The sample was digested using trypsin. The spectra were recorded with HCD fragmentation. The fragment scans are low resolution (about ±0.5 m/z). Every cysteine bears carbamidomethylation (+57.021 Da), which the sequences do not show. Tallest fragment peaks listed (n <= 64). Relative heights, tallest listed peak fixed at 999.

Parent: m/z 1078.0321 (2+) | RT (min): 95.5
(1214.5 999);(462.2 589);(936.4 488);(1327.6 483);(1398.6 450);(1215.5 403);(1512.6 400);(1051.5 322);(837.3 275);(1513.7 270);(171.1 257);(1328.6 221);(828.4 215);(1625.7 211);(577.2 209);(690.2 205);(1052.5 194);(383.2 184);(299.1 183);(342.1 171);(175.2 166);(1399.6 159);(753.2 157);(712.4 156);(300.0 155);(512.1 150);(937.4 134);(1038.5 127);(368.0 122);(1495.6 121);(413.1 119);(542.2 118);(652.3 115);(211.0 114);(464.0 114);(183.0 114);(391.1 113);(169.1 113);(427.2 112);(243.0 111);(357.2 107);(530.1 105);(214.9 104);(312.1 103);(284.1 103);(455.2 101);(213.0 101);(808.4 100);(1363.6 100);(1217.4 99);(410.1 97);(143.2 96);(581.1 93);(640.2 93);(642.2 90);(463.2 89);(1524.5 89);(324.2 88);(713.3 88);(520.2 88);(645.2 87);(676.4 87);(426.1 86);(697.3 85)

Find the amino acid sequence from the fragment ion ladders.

The neutral mass calculated from the precursor m/z 1078.0321 and charge 2+ is 2154.050 Da.

y series | from C-terminus | start H2O + H+ (19.018):
y1 175.2: +156.2 = R
y3 391.1: +215.9 = a mass that would fit D + T, or E + S
y4 462.2: +71.1 = A
y5 577.2: +115.0 = D
y6 690.2: +113.0 = L/I
y7 837.3: +147.1 = F
y8 936.4: +99.1 = V
y9 1051.5: +115.1 = D
y10 1214.5: +163.0 = Y
y11 1327.6: +113.1 = L/I
y12 1398.6: +71.0 = A
y13 1512.6: +114.0 = N
y14 1625.7: +113.1 = L/I
Final y -> MH+: 529.4 = a gap (residues unknown)

For the b series, read from the N-terminus and start from a proton (1.007):
b2 171.1: +170.1 = a mass that would fit A + V, or G + L/I
b3 300.0: +128.9 = E
b5 530.1: +230.1 = a mass that would fit D + D, or E + T, or M + V
b? 828.4: +298.3 = a gap (residues unknown)

Partial sequence: {170.1}E{230.1}LNALYDVFLDA{215.9}R. Any L could be I.

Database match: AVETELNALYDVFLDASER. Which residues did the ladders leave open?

170.1 = AV (calculated 170.106)
230.1 = TE (calculated 230.090)
215.9 = SE (calculated 216.075)
The whole peptide comes to 2154.048 Da, against 2154.050 measured.

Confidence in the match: 0.99
Ions assigned: y10 = 1214.5; y4 = 462.2; y8 = 936.4; y11 = 1327.6; y12 = 1398.6; y10 13C = 1215.5; y13 = 1512.6; y9 = 1051.5; y7 = 837.3; y13 13C = 1513.7; b2 = 171.1; y11 13C = 1328.6; b8 = 828.4; y14 = 1625.7; y5 = 577.2; y6 = 690.2; y9 13C = 1052.5; b4-H2O = 383.2; y1 = 175.2; y12 13C = 1399.6; b3 = 300.0; b5-H2O = 512.1; y8 13C = 937.4; y3 = 391.1; b5 = 530.1; a2 = 143.2; y4 13C = 463.2